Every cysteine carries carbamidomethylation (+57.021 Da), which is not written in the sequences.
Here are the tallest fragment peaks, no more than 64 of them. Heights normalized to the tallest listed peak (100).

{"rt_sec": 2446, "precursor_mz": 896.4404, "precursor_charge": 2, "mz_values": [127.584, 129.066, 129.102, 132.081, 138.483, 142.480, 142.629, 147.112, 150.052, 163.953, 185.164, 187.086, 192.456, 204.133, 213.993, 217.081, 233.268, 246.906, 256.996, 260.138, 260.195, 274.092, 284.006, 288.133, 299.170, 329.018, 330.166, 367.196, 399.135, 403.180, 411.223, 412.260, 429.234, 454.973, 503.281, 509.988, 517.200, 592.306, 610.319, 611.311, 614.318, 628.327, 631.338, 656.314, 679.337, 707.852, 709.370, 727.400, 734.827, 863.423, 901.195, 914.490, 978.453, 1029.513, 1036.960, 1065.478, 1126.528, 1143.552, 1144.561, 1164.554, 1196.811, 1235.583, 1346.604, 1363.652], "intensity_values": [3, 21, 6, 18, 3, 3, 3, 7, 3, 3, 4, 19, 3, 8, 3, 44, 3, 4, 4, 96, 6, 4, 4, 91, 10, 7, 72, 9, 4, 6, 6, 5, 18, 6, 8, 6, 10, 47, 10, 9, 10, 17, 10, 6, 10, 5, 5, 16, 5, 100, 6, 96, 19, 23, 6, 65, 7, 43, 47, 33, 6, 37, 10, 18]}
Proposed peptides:
  SELVQAVSDPSSPQYGK - firm, 99%
Modified residues: none
Molecular formula: C77H122N20O29
Mass error: -1.3 ppm
Share of listed intensity explained: 48%
Protein match: Tripeptidyl-peptidase 1 (TPP1, O14773)
Taxon: Homo sapiens
Measured neutral mass: 1790.866 Da
Fragment ions:
147.112: y(1)
204.133: y(2)
367.196: y(3)
592.306: y(5)
679.337: y(6)
863.423: y(8)
978.453: y(9)
1065.478: y(10)
1164.554: y(11)
1235.583: y(12)
1363.652: y(13)
217.081: b(2)
330.166: b(3)
429.234: b(4)
628.327: b(6)
727.400: b(7)
129.102: y(1)-H2O
1346.604: y(13)-NH3
411.223: b(4)-H2O
610.319: b(6)-H2O
611.311: b(6)-NH3
299.170: int. VQA

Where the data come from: Origin (species): Homo sapiens. Fragmentation was done with HCD.